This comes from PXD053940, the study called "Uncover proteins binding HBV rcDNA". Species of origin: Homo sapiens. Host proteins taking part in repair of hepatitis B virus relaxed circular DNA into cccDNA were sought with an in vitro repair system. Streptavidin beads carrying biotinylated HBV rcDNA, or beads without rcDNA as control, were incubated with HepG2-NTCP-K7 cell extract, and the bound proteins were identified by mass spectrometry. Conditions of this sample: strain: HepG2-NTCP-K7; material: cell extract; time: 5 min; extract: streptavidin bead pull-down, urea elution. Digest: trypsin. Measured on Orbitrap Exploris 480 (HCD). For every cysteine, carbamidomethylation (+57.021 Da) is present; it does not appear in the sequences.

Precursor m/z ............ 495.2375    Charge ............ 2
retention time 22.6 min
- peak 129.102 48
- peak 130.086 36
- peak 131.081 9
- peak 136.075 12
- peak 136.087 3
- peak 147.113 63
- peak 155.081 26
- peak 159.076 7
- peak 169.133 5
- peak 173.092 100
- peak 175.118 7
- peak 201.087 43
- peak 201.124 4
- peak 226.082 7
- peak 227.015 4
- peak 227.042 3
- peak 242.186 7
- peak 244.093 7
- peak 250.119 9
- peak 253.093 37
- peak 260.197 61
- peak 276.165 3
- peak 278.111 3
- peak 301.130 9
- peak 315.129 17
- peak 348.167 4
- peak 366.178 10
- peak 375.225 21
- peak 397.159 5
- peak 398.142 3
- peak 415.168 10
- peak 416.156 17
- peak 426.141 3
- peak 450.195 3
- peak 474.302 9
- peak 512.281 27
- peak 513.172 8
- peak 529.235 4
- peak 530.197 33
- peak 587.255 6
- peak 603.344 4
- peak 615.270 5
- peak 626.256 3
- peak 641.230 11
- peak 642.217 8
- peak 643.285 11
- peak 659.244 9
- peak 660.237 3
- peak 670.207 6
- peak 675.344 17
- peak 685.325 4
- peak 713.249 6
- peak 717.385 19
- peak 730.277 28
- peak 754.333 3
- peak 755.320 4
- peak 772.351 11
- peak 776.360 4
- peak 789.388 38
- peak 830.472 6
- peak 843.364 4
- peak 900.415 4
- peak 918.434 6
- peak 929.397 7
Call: AENYHDIK
Conf.: near certain, 99%
PTMs: none; Error: -1.0 ppm; Bonds covered: 7 of 7; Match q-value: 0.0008; Protein match: Spectrin beta chain, non-erythrocytic 1 (SPTBN1, Q01082); Termini: one end was not made by the enzyme
Fragment assignments:
- peak 129.102 48 [y1-H2O]
- peak 130.086 36 [y1-NH3]
- peak 131.081 9 [unassigned]
- peak 136.075 12 [imm(Y)]
- peak 136.087 3 [unassigned]
- peak 147.113 63 [y1]
- peak 155.081 26 [unassigned]
- peak 159.076 7 [unassigned]
- peak 169.133 5 [unassigned]
- peak 173.092 100 [a2]
- peak 175.118 7 [unassigned]
- peak 201.087 43 [b2]
- peak 201.124 4 [unassigned]
- peak 226.082 7 [int EN-H2O]
- peak 227.015 4 [unassigned]
- peak 227.042 3 [unassigned]
- peak 242.186 7 [y2-H2O]
- peak 244.093 7 [int EN]
- peak 250.119 9 [int NY-CO]
- peak 253.093 37 [int HD]
- peak 260.197 61 [y2]
- peak 276.165 3 [unassigned]
- peak 278.111 3 [int NY]
- peak 301.130 9 [int YH]
- peak 315.129 17 [b3]
- peak 348.167 4 [unassigned]
- peak 366.178 10 [int HDI]
- peak 375.225 21 [y3]
- peak 397.159 5 [unassigned]
- peak 398.142 3 [unassigned]
- peak 415.168 10 [unassigned]
- peak 416.156 17 [int YHD]
- peak 426.141 3 [unassigned]
- peak 450.195 3 [unassigned]
- peak 474.302 9 [unassigned]
- peak 512.281 27 [y4]
- peak 513.172 8 [unassigned]
- peak 529.235 4 [unassigned]
- peak 530.197 33 [int NYHD]
- peak 587.255 6 [unassigned]
- peak 603.344 4 [unassigned]
- peak 615.270 5 [unassigned]
- peak 626.256 3 [unassigned]
- peak 641.230 11 [unassigned]
- peak 642.217 8 [unassigned]
- peak 643.285 11 [unassigned]
- peak 659.244 9 [unassigned]
- peak 660.237 3 [unassigned]
- peak 670.207 6 [unassigned]
- peak 675.344 17 [y5]
- peak 685.325 4 [unassigned]
- peak 713.249 6 [b6-NH3]
- peak 717.385 19 [unassigned]
- peak 730.277 28 [b6]
- peak 754.333 3 [unassigned]
- peak 755.320 4 [unassigned]
- peak 772.351 11 [unassigned]
- peak 776.360 4 [unassigned]
- peak 789.388 38 [y6]
- peak 830.472 6 [unassigned]
- peak 843.364 4 [b7]
- peak 900.415 4 [y7-H2O]
- peak 918.434 6 [y7]
- peak 929.397 7 [unassigned]